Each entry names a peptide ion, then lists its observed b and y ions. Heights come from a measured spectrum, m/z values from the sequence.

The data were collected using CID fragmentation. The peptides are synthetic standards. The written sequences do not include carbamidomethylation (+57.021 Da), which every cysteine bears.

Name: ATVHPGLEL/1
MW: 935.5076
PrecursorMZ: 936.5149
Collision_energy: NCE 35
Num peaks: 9
409.219 440 b4
506.272 30 b5
528.303 999 y5
563.294 40 b6
665.362 260 y6
676.378 330 b7
764.430 70 y7
805.420 649 b8
865.478 20 y8

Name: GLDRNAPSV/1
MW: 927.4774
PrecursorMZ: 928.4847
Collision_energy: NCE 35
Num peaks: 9
302.171 43 y3
373.208 11 y4
442.241 141 b4
556.284 130 b5
627.321 174 b6
643.352 999 y6
724.374 22 b7
758.379 43 y7
811.406 98 b8

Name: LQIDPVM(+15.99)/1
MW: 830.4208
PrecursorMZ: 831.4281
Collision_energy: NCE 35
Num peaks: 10
242.150 10 b2
265.122 40 y2
355.234 10 b3
362.174 999 y3
470.261 90 b4
477.201 430 y4
567.314 30 b5
590.285 260 y5
666.382 629 b6
718.344 20 y6

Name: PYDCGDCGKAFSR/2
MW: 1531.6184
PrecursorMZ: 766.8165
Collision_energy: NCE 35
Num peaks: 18
262.151 83 y2
376.150 250 b3
409.219 166 y3
480.257 416 y4
579.245 833 y10++
608.352 83 y5
636.758 999 y11++
665.373 250 y6
708.229 583 b6
718.290 416 y12++
825.404 833 y7
940.431 166 y8
997.452 333 y9
1053.376 250 b9
1124.414 83 b10
1157.483 500 y10
1271.482 166 b11
1272.510 333 y11

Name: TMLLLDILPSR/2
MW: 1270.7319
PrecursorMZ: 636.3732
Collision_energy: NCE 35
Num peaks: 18
233.095 70 b2
262.151 10 y2
346.180 110 b3
359.204 999 y3
459.264 140 b4
472.288 410 y4
520.329 80 y9++
572.348 200 b5
585.372 120 y5
687.375 120 b6
700.399 390 y6
800.459 380 b7
813.483 320 y7
913.543 739 b8
926.567 130 y8
1010.595 10 b9
1039.651 140 y9
1097.627 10 b10

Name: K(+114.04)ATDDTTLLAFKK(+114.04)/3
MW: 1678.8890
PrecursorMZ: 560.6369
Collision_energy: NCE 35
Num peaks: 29
261.156 80 y1
304.182 10 y4++
314.182 30 b2
360.724 120 y5++
389.251 100 y2
415.230 110 b3
417.266 90 y6++
424.193 30 b7++
467.790 40 y7++
480.735 220 b8++
518.313 20 y8++
530.257 20 b4
536.319 739 y3
537.277 709 b9++
572.796 110 b10++
607.356 999 y4
645.284 30 b5
646.330 50 b11++
683.864 20 y11++
710.378 20 b12++
719.383 20 y12++
720.440 480 y5
746.332 50 b6
833.524 50 y6
847.379 190 b7
960.463 270 b8
1073.547 10 b9
1144.584 10 b10
1291.653 20 b11

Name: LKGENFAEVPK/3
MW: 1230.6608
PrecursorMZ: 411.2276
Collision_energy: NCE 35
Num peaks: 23
147.113 20 y1
236.642 20 y4++
242.186 40 b2
244.166 130 y2
271.650 20 b5++
272.160 210 y5++
343.234 190 y3
345.184 220 b6++
345.695 280 y6++
380.703 330 b7++
402.716 20 y7++
428.250 40 b4
445.224 80 b8++
472.277 999 y4
494.759 40 b9++
495.748 60 y9++
542.293 90 b5
543.314 779 y5
559.796 70 y10++
689.362 160 b6
690.382 90 y6
760.399 20 b7
889.441 10 b8

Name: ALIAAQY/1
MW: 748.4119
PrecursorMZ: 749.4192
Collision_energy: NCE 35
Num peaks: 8
298.213 70 b3
310.140 90 y2
369.250 140 b4
381.177 70 y3
440.287 500 b5
452.214 120 y4
565.298 110 y5
568.345 999 b6

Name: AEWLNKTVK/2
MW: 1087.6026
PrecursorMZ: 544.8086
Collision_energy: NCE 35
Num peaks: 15
201.087 100 b2
246.181 40 y2
347.229 150 y3
387.166 180 b3
422.222 20 b7++
444.769 999 y7++
471.756 70 b8++
500.250 180 b4
509.290 50 y8++
589.367 370 y5
702.451 280 y6
742.388 120 b6
843.436 40 b7
888.530 410 y7
942.504 140 b8